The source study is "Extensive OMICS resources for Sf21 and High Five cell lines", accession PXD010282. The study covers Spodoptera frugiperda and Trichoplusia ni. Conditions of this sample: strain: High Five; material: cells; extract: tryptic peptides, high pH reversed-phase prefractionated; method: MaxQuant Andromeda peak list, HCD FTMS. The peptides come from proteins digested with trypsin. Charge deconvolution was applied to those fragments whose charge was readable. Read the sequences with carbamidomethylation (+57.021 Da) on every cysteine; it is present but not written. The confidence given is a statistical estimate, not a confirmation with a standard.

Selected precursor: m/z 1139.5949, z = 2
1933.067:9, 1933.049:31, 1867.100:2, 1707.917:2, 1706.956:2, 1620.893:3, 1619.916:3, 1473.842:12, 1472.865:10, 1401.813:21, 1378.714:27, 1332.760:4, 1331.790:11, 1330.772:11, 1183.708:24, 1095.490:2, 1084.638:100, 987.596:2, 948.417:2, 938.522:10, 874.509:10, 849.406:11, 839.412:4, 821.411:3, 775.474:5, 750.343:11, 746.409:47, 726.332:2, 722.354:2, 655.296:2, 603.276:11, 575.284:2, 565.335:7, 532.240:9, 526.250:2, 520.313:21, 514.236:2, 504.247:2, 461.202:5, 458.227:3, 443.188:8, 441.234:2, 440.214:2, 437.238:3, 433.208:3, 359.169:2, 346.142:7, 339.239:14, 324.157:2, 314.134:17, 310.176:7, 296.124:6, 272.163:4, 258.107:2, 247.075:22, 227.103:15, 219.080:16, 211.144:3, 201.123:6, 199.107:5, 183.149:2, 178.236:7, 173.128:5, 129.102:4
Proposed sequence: DMVPESFAAFVPLKPEPIYK (0.99)
Mods: none | Error: -0.1 ppm | From protein: Nuclear cap-binding protein subunit 1 (LOC113503615, A0A7E5WMW3) | Residues: 469-488 | Organism: Trichoplusia ni | Precursor neutral mass: 2277.175 Da | Stretches of unproven order: D1-M2, P4-E5, P15-E16, P17-I18, Y19-K20
Interpreted peaks:
129.102: y1-H2O
183.149: PL-CO internal
199.107: PE-CO internal
211.144: PL internal
219.080: a2
227.103: PE internal
247.075: b2
296.124: PES-H2O internal
310.176: y2
314.134: PES internal
324.157: PEP internal
339.239: PLK internal
346.142: b3
437.238: PEPI internal
461.202: PESF internal
520.313: y4
532.240: PESFA internal
565.335: PLKPE internal
603.276: PESFAA internal
746.409: y6
874.509: y7
948.417: b9
987.596: y8
1084.638: y9
1095.490: b10
1183.708: y10
1330.772: y11
1401.813: y12
1472.865: y13
1619.916: y14
1706.956: y15
1933.049: y17